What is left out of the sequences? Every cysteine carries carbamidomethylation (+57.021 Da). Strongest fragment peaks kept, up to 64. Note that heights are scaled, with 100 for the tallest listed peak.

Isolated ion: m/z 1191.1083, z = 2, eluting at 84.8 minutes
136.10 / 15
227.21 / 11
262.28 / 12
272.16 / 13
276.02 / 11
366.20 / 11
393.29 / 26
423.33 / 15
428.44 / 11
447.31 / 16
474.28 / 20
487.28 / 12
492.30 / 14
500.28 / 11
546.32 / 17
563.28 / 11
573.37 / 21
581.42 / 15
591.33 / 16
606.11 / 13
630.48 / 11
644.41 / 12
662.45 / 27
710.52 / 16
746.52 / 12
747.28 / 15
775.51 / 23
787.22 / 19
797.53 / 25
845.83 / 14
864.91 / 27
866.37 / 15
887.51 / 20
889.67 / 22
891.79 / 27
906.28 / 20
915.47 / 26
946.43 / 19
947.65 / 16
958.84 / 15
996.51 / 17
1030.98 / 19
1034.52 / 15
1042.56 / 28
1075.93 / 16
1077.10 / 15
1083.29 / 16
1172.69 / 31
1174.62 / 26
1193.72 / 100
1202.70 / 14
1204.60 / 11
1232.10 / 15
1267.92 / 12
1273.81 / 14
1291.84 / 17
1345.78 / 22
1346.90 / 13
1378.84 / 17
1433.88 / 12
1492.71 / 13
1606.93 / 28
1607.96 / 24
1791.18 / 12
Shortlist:
- SFGEAVAINNSVPQGLSSSIFTR (almost certain)
Molecular formula: C104H165N29O35; Monoisotopic mass: 2380.2023 Da; Bonds covered: 10 of 22; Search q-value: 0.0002; Source protein: Aldehyde dehydrogenase family 7 member B4 (ALDH7B4, Q9SYG7); Protein positions: 409-431; Measured neutral mass: 2380.202 Da; Order not shown by the fragments: S1-A5, V12-L16, S18-I20, F21-R23
Peak assignments:
m/z 1172.69: b12-17
m/z 1606.93: y15
m/z 662.45: b7
m/z 393.29: a4
m/z 797.53: y7
m/z 1607.96: y15 M+1
m/z 775.51: b8
m/z 889.67: b9
m/z 573.37: b6-18
m/z 474.28: b5-18
m/z 1378.84: y13
m/z 1291.84: y12
m/z 591.33: b6
m/z 710.52: y6
m/z 747.28: y14(2+)
m/z 423.33: y3
m/z 1273.81: y12-18
m/z 492.30: b5
m/z 644.41: b7-18
m/z 1791.18: y17
m/z 563.28: a6

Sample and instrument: The sample was prepared from Arabidopsis thaliana. Enzyme used for proteolysis: trypsin. Instrument = Orbitrap Fusion. Low-resolution MS/MS; allow 0.5 m/z on fragment masses.